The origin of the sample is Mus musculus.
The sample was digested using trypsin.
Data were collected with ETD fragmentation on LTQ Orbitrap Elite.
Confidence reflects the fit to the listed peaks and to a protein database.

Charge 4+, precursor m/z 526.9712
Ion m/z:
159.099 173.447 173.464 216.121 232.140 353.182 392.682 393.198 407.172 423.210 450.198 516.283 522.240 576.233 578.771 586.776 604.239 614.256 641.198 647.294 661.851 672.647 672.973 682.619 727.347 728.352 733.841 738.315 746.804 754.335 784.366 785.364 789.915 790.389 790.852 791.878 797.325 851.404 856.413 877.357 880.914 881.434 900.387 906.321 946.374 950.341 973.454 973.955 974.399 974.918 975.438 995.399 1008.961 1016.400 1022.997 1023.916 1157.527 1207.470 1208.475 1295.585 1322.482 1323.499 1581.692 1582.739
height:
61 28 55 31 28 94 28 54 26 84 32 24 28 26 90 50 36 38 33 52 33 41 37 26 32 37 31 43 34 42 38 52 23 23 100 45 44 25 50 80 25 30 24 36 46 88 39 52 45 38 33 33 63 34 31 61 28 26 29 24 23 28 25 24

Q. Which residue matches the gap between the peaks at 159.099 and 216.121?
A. Taking the difference yields 57.022, in agreement with glycine (G), residue mass 57.021.

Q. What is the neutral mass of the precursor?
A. The expression (m/z − 1.00728) × 4 evaluates to 2103.856 Da.

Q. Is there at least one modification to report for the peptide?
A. Yes. Present: carbamidomethylation on C2, carbamidomethylation on C4 and carbamidomethylation on C16.

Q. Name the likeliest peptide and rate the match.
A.
#1 TC[+57.0215]SC[+57.0215]DATHTVGDGITC[+57.0215]HGR: 0.99

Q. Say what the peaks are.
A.
159.10: z1
216.12: z2
232.14: y2
353.18: z3
392.68: z7++
450.20: z8++
578.77: z11++
604.24: c11++
614.26: z5
641.20: c5
647.29: z12++
727.35: z6
728.35: z6+H
746.80: c14++
784.37: z7
785.36: z7+H
790.85: z15++
797.33: c15++
877.36: c16++
950.34: c8
974.40: c18++
1157.53: z11+H
1207.47: c11
1208.48: c11 isotope
1581.69: z15+H